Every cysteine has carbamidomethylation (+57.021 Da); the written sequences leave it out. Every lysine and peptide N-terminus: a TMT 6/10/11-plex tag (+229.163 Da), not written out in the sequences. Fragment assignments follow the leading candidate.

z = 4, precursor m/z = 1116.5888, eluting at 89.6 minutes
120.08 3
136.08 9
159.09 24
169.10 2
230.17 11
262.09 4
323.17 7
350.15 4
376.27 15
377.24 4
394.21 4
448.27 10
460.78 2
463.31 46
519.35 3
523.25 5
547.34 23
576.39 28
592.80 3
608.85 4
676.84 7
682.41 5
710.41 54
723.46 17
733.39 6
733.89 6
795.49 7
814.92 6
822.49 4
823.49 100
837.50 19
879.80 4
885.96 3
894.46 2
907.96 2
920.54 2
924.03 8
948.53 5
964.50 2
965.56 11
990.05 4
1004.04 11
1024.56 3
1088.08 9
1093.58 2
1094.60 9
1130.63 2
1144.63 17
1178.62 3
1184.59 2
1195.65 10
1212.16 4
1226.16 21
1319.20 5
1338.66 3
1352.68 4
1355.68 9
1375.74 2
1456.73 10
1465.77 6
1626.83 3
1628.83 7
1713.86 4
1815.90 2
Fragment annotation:
| m/z | ion |
|---|---|
| 376.27 | y1 +K |
| 463.31 | y2 +S |
| 576.39 | y3 +I |
| 723.46 | y4 +F |
| 837.50 | y5 +N |
| 965.56 | y6 +Q |
| 1094.60 | y7 +E |
| 1195.65 | y8 +T |
| 1355.68 | y9 +C |
| 1456.73 | y10 +T |
| 1626.83 | y12 +GL |
| 1713.86 | y13 +S |
| 377.24 | b1 +F |
| 448.27 | b2 +A |
| 547.34 | b3 +V |
| 710.41 | b4 +Y |
| 823.49 | b5 +L |
| 920.54 | b6 +P |
| 924.03 | b13²⁺ |
| 1004.04 | b14²⁺ +C |
| 1088.08 | b16²⁺ +PA |
| 1144.63 | b17²⁺ +L |
| 1226.16 | b18²⁺ +Y |
| 1319.20 | b19²⁺ +W |
| 1375.74 | b20²⁺ +L |
| 948.53 | y6-NH3 |
| 1178.62 | y8-NH3 |
| 1338.66 | y9-NH3 |
| 519.35 | a3 |
| 682.41 | a4 |
| 795.49 | a5 |
| 169.10 | internal PA |
| 262.09 | internal TC |
| 323.17 | internal PPQ |
| 350.15 | internal YW |
| 394.21 | internal PPQA |
| 523.25 | internal PPQAE |
| 120.08 | imm(F) |
| 136.08 | imm(Y) |
| 159.09 | imm(W) |
| 230.17 | cleaved tag |
Leading candidate: FAVYLPPQAESGKCPALYWLSGLTCTEQNFISK - 0.99
Precursor mass error: -1.2 ppm | Matched intensity: 86% | Backbone bonds with an ion: 24 of 32 | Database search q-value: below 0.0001 | Neutral mass: 4462.326 Da | Order taken from the database: P7-K13, P15-A16, G22-L23

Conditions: This sample is of Mus musculus origin. Conditions of this sample: strain: C57BL/6N; sex: male and female mixed in TMT set. Proteins were proteolysed with trypsin. Acquisition details: instrument Orbitrap Exploris 240, fragmentation HCD.